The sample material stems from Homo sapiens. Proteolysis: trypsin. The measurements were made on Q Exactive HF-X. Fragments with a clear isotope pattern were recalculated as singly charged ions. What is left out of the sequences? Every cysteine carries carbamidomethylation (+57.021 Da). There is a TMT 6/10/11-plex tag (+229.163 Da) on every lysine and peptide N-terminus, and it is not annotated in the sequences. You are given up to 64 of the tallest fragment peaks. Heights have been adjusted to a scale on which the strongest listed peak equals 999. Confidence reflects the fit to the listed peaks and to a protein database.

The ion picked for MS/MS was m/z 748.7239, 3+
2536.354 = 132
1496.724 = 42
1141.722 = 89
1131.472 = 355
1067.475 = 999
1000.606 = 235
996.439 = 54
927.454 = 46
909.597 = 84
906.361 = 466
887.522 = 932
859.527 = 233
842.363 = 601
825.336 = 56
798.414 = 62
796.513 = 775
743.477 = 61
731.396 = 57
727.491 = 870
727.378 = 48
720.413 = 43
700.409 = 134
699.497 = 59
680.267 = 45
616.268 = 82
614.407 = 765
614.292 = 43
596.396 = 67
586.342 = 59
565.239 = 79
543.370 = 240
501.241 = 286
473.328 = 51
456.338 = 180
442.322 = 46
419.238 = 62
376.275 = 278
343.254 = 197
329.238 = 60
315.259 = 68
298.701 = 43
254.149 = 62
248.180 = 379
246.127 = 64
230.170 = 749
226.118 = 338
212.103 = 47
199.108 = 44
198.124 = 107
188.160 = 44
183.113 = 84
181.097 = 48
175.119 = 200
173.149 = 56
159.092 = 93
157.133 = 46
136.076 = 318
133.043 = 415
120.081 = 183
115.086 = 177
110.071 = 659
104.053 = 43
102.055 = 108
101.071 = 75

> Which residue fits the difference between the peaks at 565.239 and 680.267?
The distance between the peaks is 115.028, which fits the residue mass of aspartate (D), 115.027.

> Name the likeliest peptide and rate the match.
1. LLSALCILPQPEDM(+15.99)NER: secure

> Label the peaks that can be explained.
101.071 imm(Q), 102.055 imm(E), 104.053 imm(M), 133.043 imm(C(cam)), 175.119 y1, 230.170 tag ion, 315.259 a1, 343.254 b1, 456.338 b2, 501.241 y4-CH4SO, 543.370 b3, 565.239 y4, 596.396 b4-H2O, 614.407 b4, 616.268 y5-CH4SO, 680.267 y5, 699.497 a5, 727.491 b5, 842.363 y7-CH4SO, 859.527 a6, 887.522 b6, 906.361 y7, 1000.606 b7, 1067.475 y9-CH4SO, 1131.472 y9

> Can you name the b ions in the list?
b1, b2, b3, b4, b5, b6 and b7.

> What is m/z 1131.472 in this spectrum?
The signal at m/z 1131.472 is annotated y9: the last 9 residues (PQPEDMNER), charge 1+.